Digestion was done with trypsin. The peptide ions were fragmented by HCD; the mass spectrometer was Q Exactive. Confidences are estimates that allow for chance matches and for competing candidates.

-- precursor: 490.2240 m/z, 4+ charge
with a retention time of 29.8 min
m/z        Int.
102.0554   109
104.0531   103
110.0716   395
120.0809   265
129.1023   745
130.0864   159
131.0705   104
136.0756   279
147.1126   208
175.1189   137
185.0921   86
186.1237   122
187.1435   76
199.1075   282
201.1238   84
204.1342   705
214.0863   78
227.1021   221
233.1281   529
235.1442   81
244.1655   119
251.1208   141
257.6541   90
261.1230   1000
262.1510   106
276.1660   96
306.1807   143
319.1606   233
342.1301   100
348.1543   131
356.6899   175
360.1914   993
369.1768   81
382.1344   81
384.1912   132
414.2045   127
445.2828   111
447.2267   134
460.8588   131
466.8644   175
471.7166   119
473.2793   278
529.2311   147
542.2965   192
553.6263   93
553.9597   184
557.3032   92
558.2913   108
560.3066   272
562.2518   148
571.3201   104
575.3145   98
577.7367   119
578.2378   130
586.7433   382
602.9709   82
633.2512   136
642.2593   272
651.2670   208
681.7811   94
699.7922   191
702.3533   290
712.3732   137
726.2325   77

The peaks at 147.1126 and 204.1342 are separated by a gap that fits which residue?
Subtraction gives 57.0216, which matches the residue mass of glycine (G) (57.0215).

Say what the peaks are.
147.1126 [y1 +K] | 204.1342 [y2 +G] | 319.1606 [y3 +D] | 575.3145 [y5 +QK] | 712.3732 [y6 +H] | 356.6899 [y6^2] | 414.2045 [y7^2 +D] | 471.7166 [y8^2 +D] | 529.2311 [y9^2 +D] | 586.7433 [y10^2 +D] | 651.2670 [y11^2 +E] | 699.7922 [y12^2 +P] | 466.8644 [y12^3] | 261.1230 [b2 +PY] | 360.1914 [b3 +V] | 473.2793 [b4 +L] | 560.3066 [b5 +S] | 129.1023 [y1-18] | 130.0864 [y1-17] | 186.1237 [y2-18] | 557.3032 [y5-18] | 558.2913 [y5-17] | 577.7367 [y10-18^2] | 642.2593 [y11-18^2] | 542.2965 [b5-18] | 233.1281 [a2] | 445.2828 [a4] | 185.0921 [int. SP] | 199.1075 [int. PE-28] | 201.1238 [int. LS] | 227.1021 [int. PE] | 342.1301 [int. PED] | 102.0554 [imm(E)] | 110.0716 [imm(H)] | 136.0756 [imm(Y)] | 578.2378 [y10-18^2 13C]

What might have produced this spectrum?
PYVLSPEDDDDHQKDGK
Confidence: secure, 99%